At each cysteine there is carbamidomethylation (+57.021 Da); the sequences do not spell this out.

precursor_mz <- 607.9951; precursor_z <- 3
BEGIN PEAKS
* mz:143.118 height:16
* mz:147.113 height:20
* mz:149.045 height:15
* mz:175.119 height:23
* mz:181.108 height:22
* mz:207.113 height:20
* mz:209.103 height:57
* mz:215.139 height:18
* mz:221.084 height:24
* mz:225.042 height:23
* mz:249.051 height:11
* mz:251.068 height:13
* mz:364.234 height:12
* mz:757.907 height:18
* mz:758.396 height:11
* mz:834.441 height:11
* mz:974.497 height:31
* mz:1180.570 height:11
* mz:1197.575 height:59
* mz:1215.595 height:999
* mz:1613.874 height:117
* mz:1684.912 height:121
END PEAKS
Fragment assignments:
147.113	y1 +K
757.907	y14^2+
1613.874	y15 +V
1684.912	y16 +A
209.103	b2 +HA
834.441	y16-NH3^2+
181.108	a2
Candidate sequences:
* HAVSEGTK[Methyl]AVTK[Methyl]YTSSK (0.25)
* none of these (0.75)
Observed mass: 1820.963 Da

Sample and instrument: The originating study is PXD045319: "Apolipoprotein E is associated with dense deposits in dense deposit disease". The sample was obtained from Homo sapiens. Sample details: material: laser-microdissected glomeruli (FFPE kidney biopsy); clinical group: C3 glomerulonephritis. Enzyme: trypsin.